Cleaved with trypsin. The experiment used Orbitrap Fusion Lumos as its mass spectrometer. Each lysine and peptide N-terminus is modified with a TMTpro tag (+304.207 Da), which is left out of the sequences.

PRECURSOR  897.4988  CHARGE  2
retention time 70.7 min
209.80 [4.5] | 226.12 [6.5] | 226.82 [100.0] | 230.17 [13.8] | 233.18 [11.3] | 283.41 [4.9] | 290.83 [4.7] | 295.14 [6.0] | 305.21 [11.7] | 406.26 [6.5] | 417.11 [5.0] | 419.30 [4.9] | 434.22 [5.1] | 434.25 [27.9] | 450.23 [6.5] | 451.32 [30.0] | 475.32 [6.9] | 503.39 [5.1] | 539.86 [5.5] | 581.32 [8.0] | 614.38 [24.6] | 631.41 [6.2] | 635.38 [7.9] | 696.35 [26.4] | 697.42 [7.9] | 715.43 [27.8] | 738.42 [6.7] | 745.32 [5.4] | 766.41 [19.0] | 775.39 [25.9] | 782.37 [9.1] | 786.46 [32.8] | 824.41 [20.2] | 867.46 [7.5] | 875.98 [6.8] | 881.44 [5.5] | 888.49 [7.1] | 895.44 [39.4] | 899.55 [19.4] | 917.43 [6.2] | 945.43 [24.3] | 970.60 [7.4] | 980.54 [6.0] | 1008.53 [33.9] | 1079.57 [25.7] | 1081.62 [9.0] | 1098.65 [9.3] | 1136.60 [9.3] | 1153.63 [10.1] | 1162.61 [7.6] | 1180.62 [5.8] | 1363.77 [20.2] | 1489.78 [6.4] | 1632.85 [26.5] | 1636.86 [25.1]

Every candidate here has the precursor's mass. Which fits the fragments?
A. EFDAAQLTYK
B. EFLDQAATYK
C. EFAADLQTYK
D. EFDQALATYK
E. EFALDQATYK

Answer: D

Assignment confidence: 0.99
Peak labels:
cleaved tag: 305.21
a1: 406.26
b1: 434.25
y1: 451.32
b2: 581.32
y2: 614.38
b3: 696.35
y3-18: 697.42
y3: 715.43
y4: 786.46
b4: 824.41
a5: 867.46
parent-18^2+: 888.49
b5: 895.44
y5: 899.55
y6: 970.60
a6: 980.54
b6: 1008.53
b7: 1079.57
y7-17: 1081.62
y7: 1098.65
b8-18: 1162.61
b8: 1180.62